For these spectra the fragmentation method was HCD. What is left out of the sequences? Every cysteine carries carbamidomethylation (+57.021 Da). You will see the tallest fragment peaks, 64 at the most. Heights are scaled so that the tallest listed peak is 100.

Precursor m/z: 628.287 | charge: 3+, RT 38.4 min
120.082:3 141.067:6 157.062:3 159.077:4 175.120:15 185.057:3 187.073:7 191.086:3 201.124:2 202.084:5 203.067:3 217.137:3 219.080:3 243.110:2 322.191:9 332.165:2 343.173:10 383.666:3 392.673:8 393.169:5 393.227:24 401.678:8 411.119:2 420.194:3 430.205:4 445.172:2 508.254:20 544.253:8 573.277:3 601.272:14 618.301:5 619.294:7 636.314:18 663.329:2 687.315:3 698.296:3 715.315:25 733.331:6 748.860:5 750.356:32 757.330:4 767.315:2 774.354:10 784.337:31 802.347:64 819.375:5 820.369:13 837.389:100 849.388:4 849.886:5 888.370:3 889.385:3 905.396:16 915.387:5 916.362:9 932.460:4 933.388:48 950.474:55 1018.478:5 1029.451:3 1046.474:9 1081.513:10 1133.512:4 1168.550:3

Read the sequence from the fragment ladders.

With m/z 628.287 and charge 3+, the precursor has a neutral mass of 1881.839 Da.

Starting from water plus a proton (19.018), the y series reads from the C-terminus:
y1 175.120: +156.102 = R
y2 322.191: +147.071 = F
y3 393.227: +71.036 = A
y4 508.254: +115.027 = D
y5 636.314: +128.060 = Q
y6 750.356: +114.042 = N
y7 837.389: +87.033 = S
y8 950.474: +113.085 = L/I
y9 1081.513: +131.039 = M
y10 1168.550: +87.037 = S
Interval from the last y ion to the full peptide (MH+): 714.30 = an unread stretch

Reading the b ions from the N-terminus, with a proton (1.007) as the start:
b? 343.173: +342.166 = a gap consistent with R + W
b? 430.205: +87.032 = S
b? 544.253: +114.048 = N
b? 601.272: +57.019 = G
b? 715.315: +114.043 = N
b? 802.347: +87.032 = S
b? 933.388: +131.041 = M
b? 1046.474: +113.086 = L/I
b? 1133.512: +87.038 = S

The steps fix [gap 342.166]SNGNSMLSNQDAFR, where a mass stands for residues that they leave open. I and L are not distinguished.

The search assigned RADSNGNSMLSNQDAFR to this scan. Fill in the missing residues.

342.166 Da is RAD, whose residues add up to 342.165.
Peptide mass: 1881.839 Da (calculated).

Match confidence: almost certain
Peaks accounted for: Imm-F 120.08; internal AD-CO 159.08; y1 175.12; internal DS-H2O 185.06; internal AD 187.07; internal SM-CO 191.09; internal LS 201.12; internal SN 202.08; internal DS 203.07; internal SM 219.08; internal NQ 243.11; y2 322.19; internal SML 332.17; b3 343.17; b8-H2O²⁺ 392.67; y3 393.23; b8²⁺ 401.68; b4 430.21; internal SNQD 445.17; y4 508.25; b5 544.25; a6 573.28; b6 601.27; y5-H2O 618.30; y5 636.31; a7 687.32; b7 715.32; y6-NH3 733.33; y6 750.36; a8 774.35; b8-H2O 784.34; b8 802.35; y7-H2O 819.38; y7-NH3 820.37; y7 837.39; a9 905.40; b9-NH3 916.36; y8-H2O 932.46; b9 933.39; y8 950.47; a10 1018.48; b10-NH3 1029.45; b10 1046.47; y9 1081.51; b11 1133.51; y10 1168.55